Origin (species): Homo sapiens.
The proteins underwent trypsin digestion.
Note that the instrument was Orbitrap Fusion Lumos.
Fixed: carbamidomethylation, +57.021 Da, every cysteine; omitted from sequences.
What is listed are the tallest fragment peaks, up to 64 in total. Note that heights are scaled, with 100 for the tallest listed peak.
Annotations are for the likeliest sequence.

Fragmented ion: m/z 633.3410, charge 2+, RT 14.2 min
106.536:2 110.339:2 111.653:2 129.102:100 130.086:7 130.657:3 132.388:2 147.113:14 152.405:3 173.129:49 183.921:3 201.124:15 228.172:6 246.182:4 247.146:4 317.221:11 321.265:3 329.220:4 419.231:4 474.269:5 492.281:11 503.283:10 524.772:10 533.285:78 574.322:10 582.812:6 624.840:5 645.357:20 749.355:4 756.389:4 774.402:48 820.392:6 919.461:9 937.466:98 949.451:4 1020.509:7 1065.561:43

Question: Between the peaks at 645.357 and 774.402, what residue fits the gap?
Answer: The two peaks differ by 129.045; this matches glutamate (E), residue mass 129.043.

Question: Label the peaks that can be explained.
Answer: y1-H2O at 129.10 | y9 at 937.47 | y10^2 at 533.29 | a2 at 173.13 | y8 at 774.40 | y10 at 1065.56 | y7 at 645.36 | b2 at 201.12 | y1 at 147.11 | b4 at 492.28 | y3 at 317.22 | y5 at 503.28 | y6 at 574.32 | y10-NH3^2 at 524.77 | y9-H2O at 919.46 | b10 at 1020.51 | y1-NH3 at 130.09 | y11^2 at 582.81 | y2-H2O at 228.17 | b4-H2O at 474.27 | y2 at 246.18 | y8-H2O at 756.39 | b3 at 329.22

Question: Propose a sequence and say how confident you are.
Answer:
1) TVKYEAAGEAVK	0.99